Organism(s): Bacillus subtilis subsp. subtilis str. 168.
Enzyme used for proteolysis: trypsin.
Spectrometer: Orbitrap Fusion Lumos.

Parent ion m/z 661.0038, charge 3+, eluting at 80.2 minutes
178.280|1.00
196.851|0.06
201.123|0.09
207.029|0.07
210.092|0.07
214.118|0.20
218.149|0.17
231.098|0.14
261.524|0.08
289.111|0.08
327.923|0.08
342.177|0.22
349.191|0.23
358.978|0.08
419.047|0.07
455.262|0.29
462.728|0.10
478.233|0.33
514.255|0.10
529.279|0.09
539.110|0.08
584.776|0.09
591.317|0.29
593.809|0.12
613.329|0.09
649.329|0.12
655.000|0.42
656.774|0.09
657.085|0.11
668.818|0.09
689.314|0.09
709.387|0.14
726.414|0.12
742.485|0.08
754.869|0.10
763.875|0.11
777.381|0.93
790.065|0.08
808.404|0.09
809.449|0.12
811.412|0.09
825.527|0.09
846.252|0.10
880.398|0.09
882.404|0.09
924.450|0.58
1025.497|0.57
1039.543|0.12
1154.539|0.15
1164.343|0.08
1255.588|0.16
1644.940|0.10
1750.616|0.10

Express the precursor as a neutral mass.
From (m/z − 1.00728) × 3 we get 1979.990 Da.

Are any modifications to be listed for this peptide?
No, none to report.

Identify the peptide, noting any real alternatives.
- VNQIGTLTETFDAIEMAK (almost certain, 99%)

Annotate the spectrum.
777.381 is y7 | 924.450 is y8 | 1025.497 is y9 | 655.000 is parent-H2O 3+ | 478.233 is y4 | 591.317 is y5 | 455.262 is b4 | 349.191 is y3 | 342.177 is b3 | 214.118 is b2 | 218.149 is y2 | 1255.588 is y11 | 1154.539 is y10 | 709.387 is b7-NH3 | 231.098 is internal TE | 726.414 is b7 | 809.449 is b8-H2O | 1039.543 is b10-H2O | 763.875 is y14 2+ | 462.728 is y8 2+ | 754.869 is y14-H2O 2+ | 811.412 is y15-H2O 2+ | 201.123 is y2-NH3 | 613.329 is b6

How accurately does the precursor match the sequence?
Since the calculated m/z is 661.0031, the error works out to +1.1 ppm.